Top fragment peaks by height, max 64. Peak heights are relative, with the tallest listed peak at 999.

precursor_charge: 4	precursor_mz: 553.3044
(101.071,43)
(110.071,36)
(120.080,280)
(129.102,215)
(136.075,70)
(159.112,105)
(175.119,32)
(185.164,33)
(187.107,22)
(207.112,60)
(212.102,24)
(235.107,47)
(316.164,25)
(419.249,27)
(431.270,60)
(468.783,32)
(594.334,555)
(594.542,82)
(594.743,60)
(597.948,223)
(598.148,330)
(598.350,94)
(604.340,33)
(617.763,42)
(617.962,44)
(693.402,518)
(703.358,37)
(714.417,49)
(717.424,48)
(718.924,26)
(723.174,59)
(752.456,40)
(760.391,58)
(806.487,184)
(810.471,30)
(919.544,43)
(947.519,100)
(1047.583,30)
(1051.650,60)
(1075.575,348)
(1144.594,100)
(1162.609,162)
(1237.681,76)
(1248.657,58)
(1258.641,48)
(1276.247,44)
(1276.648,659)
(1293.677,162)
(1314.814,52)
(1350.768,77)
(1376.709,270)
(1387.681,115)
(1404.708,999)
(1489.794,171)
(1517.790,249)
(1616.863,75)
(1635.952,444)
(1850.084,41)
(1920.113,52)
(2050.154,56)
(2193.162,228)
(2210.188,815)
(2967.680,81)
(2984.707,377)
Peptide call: SRRWFTIQSNQLVYQKR
Confidence: 0.99
Not ruled out: -
PTMs: none | Elemental formula: C99H156N32O26 | Precursor mass error: +0.7 ppm | Explained intensity: 62% | Bonds covered: 9 of 16 | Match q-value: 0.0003 | Protein match: Arf-GAP with coiled-coil, ANK repeat and PH domain-containing protein 1 (ACAP1, A5PK26) | Species: Bos taurus | Neutral mass: 2209.188 Da
Interpreted peaks: y1 = 175.119, y3 = 431.270, y4 = 594.334, y5 = 693.402, y6 = 806.487, b7 = 947.519, b8 = 1075.575, b9 = 1162.609, b10 = 1276.648, b11 = 1404.708, b12 = 1517.790, b13 = 1616.863, b9-H2O = 1144.594, b10-H2O = 1258.641, b11-NH3 = 1387.681, a8 = 1047.583, a10 = 1248.657, a11 = 1376.709, a12 = 1489.794, precursor = 2210.188, imm. Q = 101.071, imm. F = 120.080, imm. Y = 136.075

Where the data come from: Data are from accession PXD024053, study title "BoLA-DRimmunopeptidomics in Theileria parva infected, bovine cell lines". Species sampled: Bos taurus. The peptides went into the measurement without being digested by a protease.